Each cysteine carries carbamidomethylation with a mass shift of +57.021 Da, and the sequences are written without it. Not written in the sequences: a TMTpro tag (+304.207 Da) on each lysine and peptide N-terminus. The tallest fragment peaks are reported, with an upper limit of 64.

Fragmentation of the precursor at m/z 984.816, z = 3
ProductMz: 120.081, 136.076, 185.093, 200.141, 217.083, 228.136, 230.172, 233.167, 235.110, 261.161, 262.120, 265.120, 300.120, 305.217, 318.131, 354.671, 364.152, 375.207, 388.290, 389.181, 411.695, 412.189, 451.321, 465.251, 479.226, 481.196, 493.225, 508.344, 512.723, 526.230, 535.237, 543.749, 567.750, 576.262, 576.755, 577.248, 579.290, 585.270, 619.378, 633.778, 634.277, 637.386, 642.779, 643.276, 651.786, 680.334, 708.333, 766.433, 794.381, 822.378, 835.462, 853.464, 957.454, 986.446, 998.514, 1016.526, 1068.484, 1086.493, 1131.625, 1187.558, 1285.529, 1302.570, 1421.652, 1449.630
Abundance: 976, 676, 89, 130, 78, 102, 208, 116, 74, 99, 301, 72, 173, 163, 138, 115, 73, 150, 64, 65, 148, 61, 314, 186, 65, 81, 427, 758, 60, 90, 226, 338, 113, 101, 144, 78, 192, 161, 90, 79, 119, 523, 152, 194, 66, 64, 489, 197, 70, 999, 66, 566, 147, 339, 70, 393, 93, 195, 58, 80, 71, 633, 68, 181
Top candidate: CNENYTTDFIFNLYSEEGK
Confidence in the match: very strong
Calculated monoisotopic mass: 2951.4144 Da; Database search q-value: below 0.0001; Source protein: ATP-dependent 6-phosphofructokinase, muscle type (Pfkm, P47857); Species: Mus musculus; Measured neutral mass: 2951.426 Da; Order taken from the database: Y5-T6, T7-D8, I10-L13
Peak annotations:
mz,ion
451.321,y1
508.344,y2
637.386,y3
766.433,y4
853.464,y5
1016.526,y6
465.251,b1
579.290,b2
708.333,b3
822.378,b4
1086.493,b6
1302.570,b8
1449.630,b9
619.378,y3-18
375.207,y4-17^2
835.462,y5-18
998.514,y6-18
1068.484,b6-18
1285.529,b8-17
680.334,a3
794.381,a4
200.141,NL-28 internal
217.083,TD internal
228.136,NL internal
233.167,FI-28 internal
261.161,FI internal
262.120,FN internal
265.120,YT internal
300.120,TTD-18 internal
318.131,TTD internal
364.152,TDF internal
481.196,YTTD internal
120.081,immonium F
136.076,immonium Y
305.217,whole tag

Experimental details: The sample was prepared from Mus musculus. Recorded for this sample: material: medial prefrontal cortex. enzyme=trypsin. The instrument was Orbitrap Fusion Lumos.